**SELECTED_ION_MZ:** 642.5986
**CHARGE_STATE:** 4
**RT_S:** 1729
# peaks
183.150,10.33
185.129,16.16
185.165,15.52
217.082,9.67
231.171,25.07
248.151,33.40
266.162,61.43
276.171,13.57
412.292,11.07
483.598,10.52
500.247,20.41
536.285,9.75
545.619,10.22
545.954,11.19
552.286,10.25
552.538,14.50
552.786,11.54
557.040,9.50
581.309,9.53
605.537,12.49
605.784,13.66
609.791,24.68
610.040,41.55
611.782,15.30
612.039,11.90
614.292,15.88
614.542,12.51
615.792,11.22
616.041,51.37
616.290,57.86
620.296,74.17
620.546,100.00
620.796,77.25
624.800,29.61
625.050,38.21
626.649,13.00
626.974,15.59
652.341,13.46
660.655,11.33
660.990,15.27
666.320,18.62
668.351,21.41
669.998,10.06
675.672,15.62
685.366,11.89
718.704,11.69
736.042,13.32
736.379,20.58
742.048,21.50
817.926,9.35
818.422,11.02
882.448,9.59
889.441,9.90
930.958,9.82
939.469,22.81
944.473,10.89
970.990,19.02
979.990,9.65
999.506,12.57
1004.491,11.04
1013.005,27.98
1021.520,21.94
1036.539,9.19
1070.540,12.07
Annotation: 231.171 [y(2)]; 248.151 [b(2)-18]; 266.162 [b(2)]; 412.292 [internal KALV]; 483.598 [b(12)^3]; 545.619 [b(14)^3]; 545.954 [b(14)^3 isotope]; 581.309 [b(5)]; 626.649 [b(16)^3]; 652.341 [b(6)]; 668.351 [b(11)^2]; 675.672 [b(17)^3]; 742.048 [b(19)^3]; 817.926 [b(14)^2]; 818.422 [b(14)^2 isotope]; 882.448 [b(15)^2]; 930.958 [b(16)-17^2]; 939.469 [b(16)^2]; 1004.491 [b(17)-17^2]; 1013.005 [b(17)^2]
Candidate: HKSEVAHRFKDLGEENFKALVL, probability 99%
Modified residues: none
Molecular formula: C116H183N33O33
Calculated monoisotopic mass: 2566.3656 Da
Error: -0.1 ppm
Share of listed intensity explained: 27%
Bond coverage: 11 of 21
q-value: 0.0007
Observed mass: 2566.365 Da

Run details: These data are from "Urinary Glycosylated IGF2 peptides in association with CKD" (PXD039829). Sample organism: Homo sapiens. Sample details: material: urine; method: CE-MS/MS, Orbitrap Velos, positive mode, HCD. Proteolytic digestion was not part of the sample preparation.